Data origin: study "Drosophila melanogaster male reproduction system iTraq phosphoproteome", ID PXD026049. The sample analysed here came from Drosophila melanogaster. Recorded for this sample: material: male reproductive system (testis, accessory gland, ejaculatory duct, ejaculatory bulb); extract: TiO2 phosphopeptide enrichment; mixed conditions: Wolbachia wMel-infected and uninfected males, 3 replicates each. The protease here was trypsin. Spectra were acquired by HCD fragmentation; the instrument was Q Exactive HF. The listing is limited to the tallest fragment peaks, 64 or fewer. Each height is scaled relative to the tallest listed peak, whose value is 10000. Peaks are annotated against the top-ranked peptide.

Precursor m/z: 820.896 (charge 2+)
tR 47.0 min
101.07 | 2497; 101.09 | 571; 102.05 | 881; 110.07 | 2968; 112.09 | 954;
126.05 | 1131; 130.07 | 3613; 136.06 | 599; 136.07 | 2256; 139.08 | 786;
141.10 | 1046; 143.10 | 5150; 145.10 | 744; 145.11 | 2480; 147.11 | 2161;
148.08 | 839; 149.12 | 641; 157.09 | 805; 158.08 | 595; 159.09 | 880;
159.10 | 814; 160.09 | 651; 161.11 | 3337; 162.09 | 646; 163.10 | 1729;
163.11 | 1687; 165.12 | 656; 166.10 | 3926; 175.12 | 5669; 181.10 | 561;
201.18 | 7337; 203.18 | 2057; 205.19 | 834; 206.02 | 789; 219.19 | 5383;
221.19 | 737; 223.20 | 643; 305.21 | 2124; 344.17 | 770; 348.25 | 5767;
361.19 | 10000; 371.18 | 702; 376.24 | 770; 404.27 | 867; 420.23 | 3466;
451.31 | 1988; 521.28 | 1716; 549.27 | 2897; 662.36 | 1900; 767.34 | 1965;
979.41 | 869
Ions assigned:
- 175.12: y1
- 361.19: y2
- 767.34: y5
- 979.41: y7
- 420.23: b1
- 549.27: b2
- 662.36: b3
- 344.17: y2-NH3
- 521.28: a2
- 101.07: Q immonium
- 102.05: E immonium
- 112.09: R-NH3 immonium
- 136.07: Y immonium
- 159.09: W immonium
- 305.21: cleaved tag
Candidate peptides:
  [iTRAQ8plex]-DEIPDQYDWR (confidence 99%)
PTMs: an iTRAQ 8-plex tag on the N-terminus; Explained intensity: 37%; Backbone bonds with an ion: 6 of 9; From protein: 26-29kD-proteinase (CtsK1, Q9V3U6); Position in protein: 328-337; Order not fixed by the main ion series: P4-D5, Q6-D8